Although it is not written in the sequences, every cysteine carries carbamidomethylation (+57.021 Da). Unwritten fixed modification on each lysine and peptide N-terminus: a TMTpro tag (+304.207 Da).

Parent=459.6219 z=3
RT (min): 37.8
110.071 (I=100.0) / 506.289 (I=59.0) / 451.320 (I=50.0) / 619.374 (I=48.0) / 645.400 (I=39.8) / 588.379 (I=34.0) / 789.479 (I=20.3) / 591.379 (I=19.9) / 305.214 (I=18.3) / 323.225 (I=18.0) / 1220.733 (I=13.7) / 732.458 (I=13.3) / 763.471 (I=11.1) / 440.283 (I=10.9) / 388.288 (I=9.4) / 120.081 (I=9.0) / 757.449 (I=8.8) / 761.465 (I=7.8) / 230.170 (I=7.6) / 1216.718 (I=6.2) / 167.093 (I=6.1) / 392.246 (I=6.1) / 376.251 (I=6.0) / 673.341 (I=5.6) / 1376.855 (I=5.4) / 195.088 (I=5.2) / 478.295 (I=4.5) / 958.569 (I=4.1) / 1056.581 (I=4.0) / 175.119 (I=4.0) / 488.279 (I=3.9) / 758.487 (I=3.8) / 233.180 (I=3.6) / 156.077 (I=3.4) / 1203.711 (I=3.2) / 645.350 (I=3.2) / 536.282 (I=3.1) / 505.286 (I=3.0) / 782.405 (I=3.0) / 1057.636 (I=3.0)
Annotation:
* 451.32 = y1 +K
* 588.38 = y2 +H
* 645.40 = y3 +G
* 758.49 = y4 +L
* 392.25 = b1 +S
* 506.29 = b2 +N
* 619.37 = b3 +L
* 732.46 = b4 +L
* 789.48 = b5 +G
* 488.28 = b2-H2O
* 478.30 = a2
* 591.38 = a3
* 1376.86 = parent
* 167.09 = internal-GH-CO
* 195.09 = internal-GH
* 110.07 = Imm-H
* 305.21 = whole tag
Possible peptides:
#1 SNLLGHK (confidence 0.99)
Modified residues: only the fixed ones | Chemical formula: C49[13C]14H107N13[15N]4O16 | Calculated monoisotopic mass: 1375.8433 Da | Precursor error: +0.4 ppm | Intensity explained: 74% | Protein: Ubiquitin carboxyl-terminal hydrolase 8 (Usp8, D3ZN39) | Organism: Rattus norvegicus | Measured neutral mass: 1375.844 Da | Residues the ladder does not order: none

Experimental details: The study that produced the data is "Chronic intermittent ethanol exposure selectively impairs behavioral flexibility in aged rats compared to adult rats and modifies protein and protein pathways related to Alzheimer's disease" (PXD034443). Derived from Rattus norvegicus. Conditions of this sample: material: hippocampus; time: young adult (8 weeks old at start); tmt mix: ethanol gavage and water gavage rats; fraction: 15. Proteins were subjected to digestion with trypsin. The mass spectrometer used for acquisition was Q Exactive HF.